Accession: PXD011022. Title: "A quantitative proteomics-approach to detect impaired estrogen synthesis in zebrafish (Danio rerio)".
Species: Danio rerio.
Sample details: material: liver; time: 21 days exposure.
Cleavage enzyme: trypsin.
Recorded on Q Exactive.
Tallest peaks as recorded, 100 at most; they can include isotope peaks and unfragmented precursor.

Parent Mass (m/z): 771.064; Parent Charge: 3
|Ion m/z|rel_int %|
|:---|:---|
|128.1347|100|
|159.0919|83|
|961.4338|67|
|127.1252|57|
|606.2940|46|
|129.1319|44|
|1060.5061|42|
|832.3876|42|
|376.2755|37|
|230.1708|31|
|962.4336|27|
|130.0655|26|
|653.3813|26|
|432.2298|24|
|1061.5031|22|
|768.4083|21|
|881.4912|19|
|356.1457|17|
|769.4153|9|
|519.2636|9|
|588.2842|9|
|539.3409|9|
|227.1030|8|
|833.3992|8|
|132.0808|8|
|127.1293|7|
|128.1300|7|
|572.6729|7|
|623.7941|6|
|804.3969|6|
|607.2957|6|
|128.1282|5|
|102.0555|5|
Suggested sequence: (tmt)-SDSSPEEVWAILDNYK(tmt)
Confidence in the match: confident
PTMs: a TMT 6/10/11-plex tag on the N-terminus and a TMT 6/10/11-plex tag on K16; Molecular formula: C98[13C]8H161N21[15N]2O34; Monoisotopic mass: 2310.1785 Da; Share of listed intensity explained: 94%; Bonds covered: 11 of 15; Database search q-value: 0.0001; Observed mass: 2310.170 Da
Ion assignments: tag reporter 128.1347, imm W 159.0919, b7+ 961.4338, tag reporter 127.1252, b4+ 606.2940, tag reporter 129.1319, b8+ 1060.5061, b6+ 832.3876, y1+ 376.2755, intact tag 230.1708, b7+ isotope 962.4336, y3+ 653.3813, b2+ 432.2298, b8+ isotope 1061.5031, y4+ 768.4083, y5+ 881.4912, int PEE 356.1457, y4+ isotope 769.4153, b3+ 519.2636, b4-H2O+ 588.2842, y2+ 539.3409, int PE 227.1030, tag reporter 127.1293, tag reporter 128.1300, a6+ 804.3969, b4+ isotope 607.2957, tag reporter 128.1282, imm E 102.0555